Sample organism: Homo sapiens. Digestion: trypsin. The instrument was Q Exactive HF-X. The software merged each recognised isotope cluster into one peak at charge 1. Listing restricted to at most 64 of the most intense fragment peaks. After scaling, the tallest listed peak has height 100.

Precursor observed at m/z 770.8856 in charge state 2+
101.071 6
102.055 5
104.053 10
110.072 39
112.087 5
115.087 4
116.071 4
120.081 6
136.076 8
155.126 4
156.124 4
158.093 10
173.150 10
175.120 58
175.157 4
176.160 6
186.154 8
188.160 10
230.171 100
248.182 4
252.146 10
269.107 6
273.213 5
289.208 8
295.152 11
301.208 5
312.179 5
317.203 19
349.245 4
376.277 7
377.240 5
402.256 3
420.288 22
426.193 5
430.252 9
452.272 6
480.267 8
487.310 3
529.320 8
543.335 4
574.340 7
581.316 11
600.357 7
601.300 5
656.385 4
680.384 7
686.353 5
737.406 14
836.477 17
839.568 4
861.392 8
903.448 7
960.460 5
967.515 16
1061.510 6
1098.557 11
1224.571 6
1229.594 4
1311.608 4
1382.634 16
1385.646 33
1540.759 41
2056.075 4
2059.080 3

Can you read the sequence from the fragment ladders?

Given a precursor m/z of 770.8856 and a charge of 2+, the neutral mass equals 1539.757 Da.

y ladder, starting at 19.018 for water plus a proton, read from the C-terminus:
y1 175.120: +156.102 = R
y2 312.179: +137.059 = H
y 861.392: +549.213 = a stretch of undetermined residues
y 960.460: +99.068 = V
y 1061.510: +101.050 = T
y 1224.571: +163.061 = Y
Step from the final y ion to the whole peptide (MH+): 316.19 = S with the terminal +229.16

b ions read from the N-terminal end; the starting point is a proton (1.007):
b1 317.203: +316.196 = S with the terminal +229.16
b2 480.267: +163.064 = Y
b3 581.316: +101.049 = T
b4 680.384: +99.068 = V
b5 737.406: +57.022 = G
b6 836.477: +99.071 = V
b7 967.515: +131.038 = M
b8 1098.557: +131.042 = M
b9 1229.594: +131.037 = M
What remains between the final b ion and the whole peptide (MH+, less water)? 293.16 = possibly H + R (order not shown)

The peptide that matches is (tmt)-SYTVGVMMMHR, with a calculated mass of 1539.756 Da.

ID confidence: 0.99
Fragment ions: Imm-M at 104.053; Imm-H at 110.072; Imm-R-NH3 at 112.087; Imm-Y at 136.076; y1-NH3 at 158.093; y1 at 175.120; tag ion at 230.171; int MH at 269.107; a1 at 289.208; y2-NH3 at 295.152; y2 at 312.179; b1 at 317.203; y3-NH3 at 426.193; a2 at 452.272; b2 at 480.267; b3 at 581.316; b4 at 680.384; b5 at 737.406; b6 at 836.477; y7 at 861.392; y8 at 960.460; b7 at 967.515; y9 at 1061.510; b8 at 1098.557; y10 at 1224.571; b9 at 1229.594; p at 1540.759